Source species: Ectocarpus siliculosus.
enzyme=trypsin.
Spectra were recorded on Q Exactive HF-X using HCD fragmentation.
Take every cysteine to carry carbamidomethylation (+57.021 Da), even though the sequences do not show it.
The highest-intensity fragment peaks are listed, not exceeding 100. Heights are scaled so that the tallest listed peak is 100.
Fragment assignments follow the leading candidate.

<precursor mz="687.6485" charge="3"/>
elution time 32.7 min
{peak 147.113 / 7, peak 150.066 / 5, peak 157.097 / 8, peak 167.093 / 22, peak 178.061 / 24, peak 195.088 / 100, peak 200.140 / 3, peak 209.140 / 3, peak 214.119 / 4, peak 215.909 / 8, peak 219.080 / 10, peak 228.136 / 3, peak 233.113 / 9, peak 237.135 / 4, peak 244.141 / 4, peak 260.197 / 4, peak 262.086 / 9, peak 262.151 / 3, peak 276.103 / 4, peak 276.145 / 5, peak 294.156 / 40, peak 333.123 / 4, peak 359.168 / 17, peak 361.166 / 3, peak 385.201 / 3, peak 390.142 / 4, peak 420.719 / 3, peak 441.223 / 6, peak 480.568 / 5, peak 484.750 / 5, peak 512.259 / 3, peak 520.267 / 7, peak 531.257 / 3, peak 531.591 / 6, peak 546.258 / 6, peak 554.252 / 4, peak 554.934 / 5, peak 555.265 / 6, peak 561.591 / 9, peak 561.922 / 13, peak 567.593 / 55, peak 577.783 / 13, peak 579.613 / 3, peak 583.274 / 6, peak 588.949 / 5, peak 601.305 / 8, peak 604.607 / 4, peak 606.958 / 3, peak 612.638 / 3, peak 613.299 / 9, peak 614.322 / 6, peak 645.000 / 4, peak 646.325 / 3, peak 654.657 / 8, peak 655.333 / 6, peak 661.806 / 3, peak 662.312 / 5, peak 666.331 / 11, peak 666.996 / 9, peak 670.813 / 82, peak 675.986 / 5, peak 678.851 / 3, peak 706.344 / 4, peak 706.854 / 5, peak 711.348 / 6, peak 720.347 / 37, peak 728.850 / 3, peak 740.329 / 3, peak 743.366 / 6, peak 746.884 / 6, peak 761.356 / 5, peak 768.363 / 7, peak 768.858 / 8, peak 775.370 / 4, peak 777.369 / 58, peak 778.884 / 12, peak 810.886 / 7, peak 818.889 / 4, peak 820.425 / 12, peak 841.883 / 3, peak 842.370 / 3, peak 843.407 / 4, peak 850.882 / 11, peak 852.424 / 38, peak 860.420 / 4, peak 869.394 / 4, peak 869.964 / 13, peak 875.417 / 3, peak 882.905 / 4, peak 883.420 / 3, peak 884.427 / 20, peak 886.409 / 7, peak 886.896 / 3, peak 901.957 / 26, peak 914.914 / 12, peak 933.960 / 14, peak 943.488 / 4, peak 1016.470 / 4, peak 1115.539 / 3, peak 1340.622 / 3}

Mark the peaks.
233.113 [y2 +VD]; 244.141 [b2 +SR]; 359.168 [b3 +N(+0.98)]; 601.305 [b6 +GGK]; 385.201 [b8²⁺ +PA]; 420.719 [b9²⁺ +A]; 484.750 [b11²⁺ +GA]; 520.267 [b12²⁺ +A]; 577.783 [b13²⁺ +D]; 613.299 [b14²⁺ +A]; 1340.622 [b15 +D]; 670.813 [b15²⁺]; 720.347 [b16²⁺ +V]; 777.369 [b17²⁺ +N]; 850.882 [b18²⁺ +M(+15.99)]; 886.409 [b19²⁺ +A]; 914.914 [b20²⁺ +G]; 661.806 [b15-H2O²⁺]; 711.348 [b16-H2O²⁺]; 768.363 [b17-H2O²⁺]; 768.858 [b17-NH3²⁺]; 841.883 [b18-H2O²⁺]; 842.370 [b18-NH3²⁺]; 228.136 [int(AGV)]; 276.103 [int(M(+15.99)AG)]; 333.123 [int(NM(+15.99)A)]; 390.142 [int(NM(+15.99)AG)]

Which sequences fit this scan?
SRN(+0.98)GGKPAAGAADADVNM(+15.99)AGVD
Match confidence: very strong, 98%